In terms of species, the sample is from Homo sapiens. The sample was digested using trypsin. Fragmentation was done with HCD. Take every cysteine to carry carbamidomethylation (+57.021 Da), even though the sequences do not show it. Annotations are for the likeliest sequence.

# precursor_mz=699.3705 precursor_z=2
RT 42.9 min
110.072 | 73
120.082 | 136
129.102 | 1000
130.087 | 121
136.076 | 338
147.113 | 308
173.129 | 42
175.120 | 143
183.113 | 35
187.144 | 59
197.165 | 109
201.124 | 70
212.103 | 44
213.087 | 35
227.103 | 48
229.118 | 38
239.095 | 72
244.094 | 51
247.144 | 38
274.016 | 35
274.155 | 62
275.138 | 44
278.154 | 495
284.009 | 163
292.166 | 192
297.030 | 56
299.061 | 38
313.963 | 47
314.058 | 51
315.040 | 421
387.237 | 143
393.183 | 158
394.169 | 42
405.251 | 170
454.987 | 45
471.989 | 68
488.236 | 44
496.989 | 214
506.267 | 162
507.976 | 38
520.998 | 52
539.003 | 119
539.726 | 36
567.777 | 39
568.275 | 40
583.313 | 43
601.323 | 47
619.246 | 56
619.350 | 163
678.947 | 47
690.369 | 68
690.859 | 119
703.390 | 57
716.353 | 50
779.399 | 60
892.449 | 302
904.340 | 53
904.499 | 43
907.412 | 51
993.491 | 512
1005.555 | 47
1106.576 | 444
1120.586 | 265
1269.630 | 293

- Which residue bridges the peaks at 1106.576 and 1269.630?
  A residue mass of 163.063, that of tyrosine (Y), matches the observed gap of 163.054.

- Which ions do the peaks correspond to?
  y1 147.11
y2 278.15
y3 393.18
y4 506.27
y5 619.35
y8 892.45
y9 993.49
y10 1106.58
y11 1269.63
b2 292.17
b3 405.25
b7 779.40
b9 1005.56
b10 1120.59
y1-H2O 129.10
y1-NH3 130.09
y6-H2O 716.35
y9-H2O^2 488.24
b2-H2O 274.16
b2-NH3 275.14
b3-H2O 387.24
precursor-H2O^2 690.37
precursor-NH3^2 690.86
internal-DI-CO 201.12
internal-DI 229.12
Imm-Y 136.08

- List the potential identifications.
  KYITGTDILDMK (almost certain)

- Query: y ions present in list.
  y1, y2, y3, y4, y5, y8, y9, y10 and y11.

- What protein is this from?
  Transmembrane emp24 domain-containing protein 5 (TMED5, Q9Y3A6), residues 141 to 152.

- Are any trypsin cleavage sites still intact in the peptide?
  The peptide has 1, after K1.

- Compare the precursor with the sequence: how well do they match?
  Computed m/z 699.3709, giving -0.5 ppm error.